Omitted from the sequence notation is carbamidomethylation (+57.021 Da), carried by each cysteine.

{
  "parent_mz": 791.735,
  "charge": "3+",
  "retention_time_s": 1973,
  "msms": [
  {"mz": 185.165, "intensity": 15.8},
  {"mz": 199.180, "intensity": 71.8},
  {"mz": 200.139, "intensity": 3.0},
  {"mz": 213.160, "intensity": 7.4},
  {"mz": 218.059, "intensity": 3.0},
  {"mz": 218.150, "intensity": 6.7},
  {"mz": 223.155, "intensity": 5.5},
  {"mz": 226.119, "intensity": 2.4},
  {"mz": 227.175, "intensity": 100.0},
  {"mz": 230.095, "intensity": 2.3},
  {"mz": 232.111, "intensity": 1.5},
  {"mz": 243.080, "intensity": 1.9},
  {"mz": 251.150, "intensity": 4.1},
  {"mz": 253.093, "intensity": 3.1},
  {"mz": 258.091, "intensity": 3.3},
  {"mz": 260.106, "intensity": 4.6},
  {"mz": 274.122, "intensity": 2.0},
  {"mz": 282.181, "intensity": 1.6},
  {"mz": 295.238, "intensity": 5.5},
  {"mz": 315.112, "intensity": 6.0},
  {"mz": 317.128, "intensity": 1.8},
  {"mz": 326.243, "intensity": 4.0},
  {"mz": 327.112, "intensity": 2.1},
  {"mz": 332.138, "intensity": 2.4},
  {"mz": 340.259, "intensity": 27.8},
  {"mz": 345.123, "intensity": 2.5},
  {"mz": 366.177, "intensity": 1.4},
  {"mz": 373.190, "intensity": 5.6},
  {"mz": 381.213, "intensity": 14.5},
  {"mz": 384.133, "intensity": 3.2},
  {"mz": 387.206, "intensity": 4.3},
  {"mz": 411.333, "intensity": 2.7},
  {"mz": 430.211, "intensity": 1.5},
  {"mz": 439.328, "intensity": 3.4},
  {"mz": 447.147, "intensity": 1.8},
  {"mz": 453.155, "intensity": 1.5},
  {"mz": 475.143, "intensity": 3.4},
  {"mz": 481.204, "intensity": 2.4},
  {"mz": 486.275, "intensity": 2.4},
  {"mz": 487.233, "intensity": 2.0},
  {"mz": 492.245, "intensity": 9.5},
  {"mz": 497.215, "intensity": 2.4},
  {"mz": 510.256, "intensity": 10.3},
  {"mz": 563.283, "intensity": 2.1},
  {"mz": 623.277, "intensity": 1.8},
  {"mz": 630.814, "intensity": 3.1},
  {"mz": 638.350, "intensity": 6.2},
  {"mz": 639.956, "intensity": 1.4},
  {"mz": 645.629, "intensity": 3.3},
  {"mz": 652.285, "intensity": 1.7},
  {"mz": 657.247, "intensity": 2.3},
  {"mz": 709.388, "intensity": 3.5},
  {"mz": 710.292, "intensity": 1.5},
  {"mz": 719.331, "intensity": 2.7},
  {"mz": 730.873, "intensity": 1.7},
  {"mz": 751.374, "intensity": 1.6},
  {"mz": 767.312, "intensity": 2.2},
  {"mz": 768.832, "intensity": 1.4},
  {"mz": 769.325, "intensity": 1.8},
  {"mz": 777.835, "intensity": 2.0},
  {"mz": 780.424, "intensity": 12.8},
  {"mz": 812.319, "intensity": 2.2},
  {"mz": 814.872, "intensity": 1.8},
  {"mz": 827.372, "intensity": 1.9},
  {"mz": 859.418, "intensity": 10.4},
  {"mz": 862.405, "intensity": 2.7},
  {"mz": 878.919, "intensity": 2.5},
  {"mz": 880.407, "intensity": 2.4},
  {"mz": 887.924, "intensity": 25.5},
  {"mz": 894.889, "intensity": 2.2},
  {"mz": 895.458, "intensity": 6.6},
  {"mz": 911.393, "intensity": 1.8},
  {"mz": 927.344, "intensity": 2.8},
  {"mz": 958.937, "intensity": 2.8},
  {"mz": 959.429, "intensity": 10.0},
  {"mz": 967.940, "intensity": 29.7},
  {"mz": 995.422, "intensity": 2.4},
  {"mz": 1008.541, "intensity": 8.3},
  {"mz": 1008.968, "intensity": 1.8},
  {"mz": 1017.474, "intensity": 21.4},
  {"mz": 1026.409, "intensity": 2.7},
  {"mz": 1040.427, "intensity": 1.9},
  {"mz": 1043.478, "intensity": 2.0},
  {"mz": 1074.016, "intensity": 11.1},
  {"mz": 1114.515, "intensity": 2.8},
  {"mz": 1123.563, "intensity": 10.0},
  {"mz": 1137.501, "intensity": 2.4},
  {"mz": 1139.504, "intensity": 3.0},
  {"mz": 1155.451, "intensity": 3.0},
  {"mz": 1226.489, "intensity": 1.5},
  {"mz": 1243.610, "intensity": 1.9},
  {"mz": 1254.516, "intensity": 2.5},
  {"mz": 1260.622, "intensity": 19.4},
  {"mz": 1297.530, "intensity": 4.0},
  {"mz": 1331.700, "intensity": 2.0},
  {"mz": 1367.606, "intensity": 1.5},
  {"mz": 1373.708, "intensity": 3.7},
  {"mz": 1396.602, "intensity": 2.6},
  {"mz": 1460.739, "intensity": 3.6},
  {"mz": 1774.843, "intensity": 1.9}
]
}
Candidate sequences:
  LLIVCGPCSIHDIDAAKEYAK, probability 99%
Modifications: only the fixed ones; Molecular formula: C104H169N27O32S2; Share of listed intensity explained: 83%; Cleavages seen: 17 of 20; Source protein: Phospho-2-dehydro-3-deoxyheptonate aldolase (aroF, B6EGC3); Position in protein: 55-75; Measured neutral mass: 2372.183 Da; Stretches of unproven order: P7-C8, A20-K21
Peaks accounted for: 227.175: b2; 199.180: a2; 967.940: y17^2+; 340.259: b3; 887.924: y16^2+; 1017.474: y18^2+; 1260.622: y11; 185.165: int(IV-CO); 381.213: y3; 780.424: y7; 1074.016: y19^2+; 859.418: y15^2+; 510.256: y4; 959.429: y17-NH3^2+; 1123.563: y10; 492.245: y4-H2O; 1008.541: y9; 213.160: int(IV); 218.150: y2; 895.458: y8; 638.350: y5; 315.112: int(CGP); 373.190: int(IVC); 223.155: int(IH-CO); 260.106: int(VC); 251.150: int(IH); 326.243: int(LIV); 1373.708: y12; 1460.739: y13; 709.388: y6; 475.143: int(CGPC); 439.328: b4; 258.091: int(PC); 253.093: int(HD); 630.814: y11^2+; 218.059: int(CG); 200.139: y2-H2O; 958.937: y17-H2O^2+; 411.333: a4; 345.123: int(PCS); 878.919: y16-H2O^2+; 481.204: int(HDID); 486.275: int(LIVC); 230.095: int(PC-CO); 327.112: int(PCS-H2O); 1774.843: y16; 1008.968: y18-NH3^2+; 317.128: int(VCG); 730.873: y13^2+; 430.211: int(IVCG); 232.111: int(VC-CO); 710.292: int(PCSIHD); 366.177: int(IHD)

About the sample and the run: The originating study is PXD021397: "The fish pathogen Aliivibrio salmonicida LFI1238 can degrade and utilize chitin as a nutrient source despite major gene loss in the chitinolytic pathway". The sample originates from Aliivibrio salmonicida LFI1238. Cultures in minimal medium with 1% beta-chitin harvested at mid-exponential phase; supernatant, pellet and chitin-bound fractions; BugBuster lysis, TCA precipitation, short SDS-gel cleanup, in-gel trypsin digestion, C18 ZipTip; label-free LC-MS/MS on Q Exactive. Recorded for this sample: strain: LFI1238; medium: minimal medium with 1% beta-chitin as sole carbon source; time: mid-exponential phase. Proteins were cut into peptides with trypsin. Setup: Q Exactive, HCD.